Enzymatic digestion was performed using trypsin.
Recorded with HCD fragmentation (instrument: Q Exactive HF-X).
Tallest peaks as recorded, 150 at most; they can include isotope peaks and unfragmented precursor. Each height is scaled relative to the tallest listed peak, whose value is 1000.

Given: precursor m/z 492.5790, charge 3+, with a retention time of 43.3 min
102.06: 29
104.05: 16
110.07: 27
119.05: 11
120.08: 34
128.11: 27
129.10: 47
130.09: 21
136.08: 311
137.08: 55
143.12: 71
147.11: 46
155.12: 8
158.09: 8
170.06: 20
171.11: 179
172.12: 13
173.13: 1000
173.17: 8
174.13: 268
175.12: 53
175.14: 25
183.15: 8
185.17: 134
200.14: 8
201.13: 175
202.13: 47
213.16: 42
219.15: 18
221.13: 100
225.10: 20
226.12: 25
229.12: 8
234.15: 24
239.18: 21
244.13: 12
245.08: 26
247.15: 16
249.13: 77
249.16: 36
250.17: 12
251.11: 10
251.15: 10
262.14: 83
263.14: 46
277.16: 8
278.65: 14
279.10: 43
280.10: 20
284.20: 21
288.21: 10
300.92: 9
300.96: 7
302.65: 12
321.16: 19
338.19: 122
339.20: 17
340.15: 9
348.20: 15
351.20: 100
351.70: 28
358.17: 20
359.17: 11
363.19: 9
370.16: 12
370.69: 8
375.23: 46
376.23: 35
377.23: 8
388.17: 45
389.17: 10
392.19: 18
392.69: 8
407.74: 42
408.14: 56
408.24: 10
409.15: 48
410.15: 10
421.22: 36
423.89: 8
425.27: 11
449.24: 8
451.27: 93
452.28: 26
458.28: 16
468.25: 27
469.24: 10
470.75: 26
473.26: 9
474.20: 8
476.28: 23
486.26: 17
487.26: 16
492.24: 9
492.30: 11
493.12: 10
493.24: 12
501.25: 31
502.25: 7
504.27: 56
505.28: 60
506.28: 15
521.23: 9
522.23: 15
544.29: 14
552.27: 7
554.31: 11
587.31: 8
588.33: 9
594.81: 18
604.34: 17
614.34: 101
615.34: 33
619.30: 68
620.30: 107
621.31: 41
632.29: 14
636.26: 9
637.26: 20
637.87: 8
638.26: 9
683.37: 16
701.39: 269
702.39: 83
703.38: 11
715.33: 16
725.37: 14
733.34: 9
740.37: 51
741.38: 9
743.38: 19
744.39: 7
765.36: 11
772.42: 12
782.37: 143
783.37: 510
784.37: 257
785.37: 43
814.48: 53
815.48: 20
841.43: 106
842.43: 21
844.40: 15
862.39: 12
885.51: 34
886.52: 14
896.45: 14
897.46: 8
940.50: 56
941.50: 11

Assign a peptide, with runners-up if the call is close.
YSHIMTEYIYR
Assignment confidence: firm

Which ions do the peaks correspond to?
ion	m/z
y1 +R	175.12
y2 +Y	338.19
y3 +I	451.27
y4 +Y	614.34
y5 +E	743.38
b2 +YS	251.11
b3 +H	388.17
b4 +I	501.25
b5 +M	632.29
b6 +T	733.34
b7 +E	862.39
y1-NH3	158.09
y2-NH3	321.16
y5-H2O	725.37
y5-H2O++	363.19
b3-H2O	370.16
b6-H2O	715.33
b6-H2O++	358.17
a4	473.26
immonium E	102.06
immonium M	104.05
immonium H	110.07
immonium Y	136.08
immonium Y isotope	137.08
b3 isotope	389.17
y3 isotope	452.28
b4 isotope	502.25
y4 isotope	615.34
y5 isotope	744.39
Likely co-fragmented peptide: VALPQLESK, 2+, precursor 492.80. Ions: y1 147.11, b2 171.11, y2 234.15, b3 284.20, y4 476.28, y5 604.34, y6 701.39, y7 814.48, y8 885.51